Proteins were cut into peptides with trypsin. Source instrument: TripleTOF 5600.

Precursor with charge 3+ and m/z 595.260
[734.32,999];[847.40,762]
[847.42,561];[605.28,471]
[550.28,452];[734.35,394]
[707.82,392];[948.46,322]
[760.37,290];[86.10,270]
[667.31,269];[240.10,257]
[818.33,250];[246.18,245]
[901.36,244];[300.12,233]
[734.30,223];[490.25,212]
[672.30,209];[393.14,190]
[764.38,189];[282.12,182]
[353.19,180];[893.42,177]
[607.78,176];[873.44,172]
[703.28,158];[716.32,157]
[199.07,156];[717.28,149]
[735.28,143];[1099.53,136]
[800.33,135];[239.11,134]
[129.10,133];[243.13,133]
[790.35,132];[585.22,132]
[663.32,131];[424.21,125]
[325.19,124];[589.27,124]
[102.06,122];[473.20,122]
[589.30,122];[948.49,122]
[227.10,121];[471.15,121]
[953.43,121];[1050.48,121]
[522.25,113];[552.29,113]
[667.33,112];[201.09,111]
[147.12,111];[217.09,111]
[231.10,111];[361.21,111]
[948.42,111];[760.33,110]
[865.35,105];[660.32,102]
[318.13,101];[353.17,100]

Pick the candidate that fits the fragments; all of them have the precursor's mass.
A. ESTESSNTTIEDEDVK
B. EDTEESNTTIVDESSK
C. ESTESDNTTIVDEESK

Answer A: ESTESSNTTIEDEDVK.

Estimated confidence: confident, 99%
Peak identities:
m/z 86.10: imm(L/I)
m/z 129.10: y1-H2O
m/z 147.12: y1
m/z 199.07: b2-H2O
m/z 217.09: b2
m/z 246.18: y2
m/z 300.12: b3-H2O
m/z 318.13: b3
m/z 361.21: y3
m/z 424.21: y7 2+
m/z 490.25: y4
m/z 589.27: precursor-H2O 3+
m/z 605.28: y5
m/z 660.32: y12-H2O 2+
m/z 716.32: y6-H2O
m/z 717.28: b7-H2O
m/z 734.32: y6
m/z 735.28: b7
m/z 818.33: b8-H2O
m/z 847.40: y7
m/z 948.46: y8
m/z 1050.48: b10